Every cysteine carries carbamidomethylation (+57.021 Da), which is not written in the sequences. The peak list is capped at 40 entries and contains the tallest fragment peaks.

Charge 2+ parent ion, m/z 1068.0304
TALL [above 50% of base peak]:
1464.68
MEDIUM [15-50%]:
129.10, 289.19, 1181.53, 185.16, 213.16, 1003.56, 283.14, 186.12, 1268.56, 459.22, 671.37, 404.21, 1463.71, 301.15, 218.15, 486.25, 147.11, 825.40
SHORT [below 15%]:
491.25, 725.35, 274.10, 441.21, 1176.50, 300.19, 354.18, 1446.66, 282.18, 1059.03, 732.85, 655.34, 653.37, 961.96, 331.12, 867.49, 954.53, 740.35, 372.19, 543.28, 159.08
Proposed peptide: LVSADGKPVSPTEESFSN[Deamidated]AAK
How sure: 0.99
Error: +1.5 ppm; Cleavages seen: 13 of 20; Residues whose order the peaks leave open: L1-V2, A4-D5, P8-V9, P11-E14, S15-F16
Fragment assignments: 147.11 is y1; 218.15 is y2; 289.19 is y3; 404.21 is y4; 491.25 is y5; 725.35 is y7; 1181.53 is y11; 1268.56 is y12; 1464.68 is y14; 732.85 is y14 2+; 825.40 is y16 2+; 213.16 is b2; 300.19 is b3; 486.25 is b5; 543.28 is b6; 671.37 is b7; 867.49 is b9; 954.53 is b10; 129.10 is y1-H2O; 1446.66 is y14-H2O; 282.18 is b3-H2O; 653.37 is b7-H2O; 185.16 is a2; 1059.03 is p-H2O 2+; 159.08 is internal-SA; 186.12 is internal-GK; 274.10 is internal-SAD; 301.15 is internal-DGK; 331.12 is internal-SADG; 372.19 is internal-ADGK

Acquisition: The digest was prepared with trypsin. Which instrument and fragmentation? Q Exactive and HCD.